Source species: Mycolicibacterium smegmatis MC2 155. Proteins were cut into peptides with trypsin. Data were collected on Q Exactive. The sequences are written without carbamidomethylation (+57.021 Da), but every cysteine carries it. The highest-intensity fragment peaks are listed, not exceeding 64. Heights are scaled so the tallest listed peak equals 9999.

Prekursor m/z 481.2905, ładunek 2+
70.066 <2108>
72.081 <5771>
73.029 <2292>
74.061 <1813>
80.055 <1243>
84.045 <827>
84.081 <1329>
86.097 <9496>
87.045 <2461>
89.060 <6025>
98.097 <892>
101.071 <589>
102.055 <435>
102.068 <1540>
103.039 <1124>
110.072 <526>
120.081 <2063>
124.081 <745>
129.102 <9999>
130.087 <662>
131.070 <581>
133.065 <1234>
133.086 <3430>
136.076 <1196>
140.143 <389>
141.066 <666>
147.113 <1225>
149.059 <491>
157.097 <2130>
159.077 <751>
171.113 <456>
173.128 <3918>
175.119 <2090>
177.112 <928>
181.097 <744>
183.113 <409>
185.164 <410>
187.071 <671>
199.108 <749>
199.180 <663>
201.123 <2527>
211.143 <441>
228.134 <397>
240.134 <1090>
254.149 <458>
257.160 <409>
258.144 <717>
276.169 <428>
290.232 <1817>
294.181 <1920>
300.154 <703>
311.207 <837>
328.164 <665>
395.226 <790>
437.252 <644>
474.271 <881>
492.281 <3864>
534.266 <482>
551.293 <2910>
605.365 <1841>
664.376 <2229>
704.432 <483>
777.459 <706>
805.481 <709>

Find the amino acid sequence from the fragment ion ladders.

Neutral mass 960.566 Da (precursor m/z 481.2905, 2+).

Start at 19.018 (water plus a proton) and follow the y series from the C-terminus:
y1 147.113: +128.095 = K
y2 294.181: +147.068 = F
y3 395.226: +101.045 = T
y4 492.281: +97.055 = P
y5 605.365: +113.084 = L/I
y6 704.432: +99.067 = V
y7 805.481: +101.049 = T
The gap from the last y ion to the whole peptide (MH+) is 156.09, which corresponds to a gap, perhaps R, or G + V

We read the b series from the N-terminus, starting from a proton (1.007):
b? 157.097: +156.090 = a gap, perhaps R, or G + V
b? 258.144: +101.047 = T

Combined: {156.090}TVLPTFK. These steps give only the mass of each gap. I and L are not distinguished.

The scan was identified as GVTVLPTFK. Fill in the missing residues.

GV weighs 156.090, for the gap of 156.090.
Calculated mass 960.564 Da; observed 960.566 Da.

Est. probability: 99%
Fragment ions: imm P at 70.066, imm V at 72.081, imm T at 74.061, imm K-NH3 at 84.081, imm L/I at 86.097, imm F at 120.081, a2 at 129.102, y1-NH3 at 130.087, y1 at 147.113, b2 at 157.097, PT-CO internal at 171.113, VT-CO internal at 173.128, PT-H2O internal at 181.097, VT-H2O internal at 183.113, PT internal at 199.108, VT internal at 201.123, LP internal at 211.143, b3-H2O at 240.134, b3 at 258.144, y2-H2O at 276.169, y2 at 294.181, y3 at 395.226, y4-H2O at 474.271, y4 at 492.281, y5 at 605.365, y6 at 704.432, y7 at 805.481